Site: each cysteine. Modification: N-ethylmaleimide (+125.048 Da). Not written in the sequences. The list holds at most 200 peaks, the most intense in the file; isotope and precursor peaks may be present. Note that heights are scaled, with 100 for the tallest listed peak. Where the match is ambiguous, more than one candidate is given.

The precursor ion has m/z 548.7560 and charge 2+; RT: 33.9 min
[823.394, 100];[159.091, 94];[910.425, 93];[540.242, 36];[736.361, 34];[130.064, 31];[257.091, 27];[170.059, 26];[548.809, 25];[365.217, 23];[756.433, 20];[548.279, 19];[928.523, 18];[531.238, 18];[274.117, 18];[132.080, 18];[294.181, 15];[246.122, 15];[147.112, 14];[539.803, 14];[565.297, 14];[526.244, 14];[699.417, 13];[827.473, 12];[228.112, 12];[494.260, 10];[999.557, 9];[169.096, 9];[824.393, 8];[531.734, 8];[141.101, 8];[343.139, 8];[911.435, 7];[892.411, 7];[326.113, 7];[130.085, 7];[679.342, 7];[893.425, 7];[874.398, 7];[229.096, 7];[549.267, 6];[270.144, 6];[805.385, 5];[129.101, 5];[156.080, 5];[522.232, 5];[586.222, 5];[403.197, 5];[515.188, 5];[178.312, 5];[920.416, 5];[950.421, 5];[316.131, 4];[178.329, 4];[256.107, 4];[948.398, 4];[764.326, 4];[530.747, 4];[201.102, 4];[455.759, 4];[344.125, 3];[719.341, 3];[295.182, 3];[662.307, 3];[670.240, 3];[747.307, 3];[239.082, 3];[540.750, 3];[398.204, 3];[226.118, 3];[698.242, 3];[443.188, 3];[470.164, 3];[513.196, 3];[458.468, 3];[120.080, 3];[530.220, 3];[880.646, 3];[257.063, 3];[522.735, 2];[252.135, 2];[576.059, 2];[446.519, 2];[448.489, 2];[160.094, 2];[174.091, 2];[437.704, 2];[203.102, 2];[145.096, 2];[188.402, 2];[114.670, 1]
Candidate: WSSGNAEAFK, 99%
Modified residues: none
Error: -1.0 ppm
Backbone bonds with an ion: 9 of 9
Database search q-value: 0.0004
Observed mass: 1095.497 Da
Labelled peaks:
147.11 y1
294.18 y2
365.22 y3
494.26 y4
565.30 y5
679.34 y6
736.36 y7
823.39 y8
910.43 y9
274.12 b2
129.10 y1-H2O
130.09 y1-NH3
662.31 y6-NH3
719.34 y7-NH3
805.39 y8-H2O
403.20 y8-H2O++
892.41 y9-H2O
256.11 b2-H2O
343.14 b3-H2O
515.19 b5-NH3
586.22 b6-NH3
246.12 a2
540.24 parent-NH3++
120.08 imm F
159.09 imm W
160.09 imm W M+1
295.18 y2 M+1
824.39 y8 M+1
911.44 y9 M+1

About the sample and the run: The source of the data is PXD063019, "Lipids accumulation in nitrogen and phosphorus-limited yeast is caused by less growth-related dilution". Species listed for the study: Yarrowia lipolytica and Rhodotorula toruloides. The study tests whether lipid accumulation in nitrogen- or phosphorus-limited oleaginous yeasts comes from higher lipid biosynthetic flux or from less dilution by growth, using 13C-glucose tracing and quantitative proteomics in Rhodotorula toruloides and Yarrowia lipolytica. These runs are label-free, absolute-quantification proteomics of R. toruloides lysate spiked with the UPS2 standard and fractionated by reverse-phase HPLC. Conditions of this sample: strain: IFO0880; material: cells; method: label-free data-dependent acquisition, Orbitrap Fusion Lumos. Digested with trypsin. Fragmentation was done with HCD.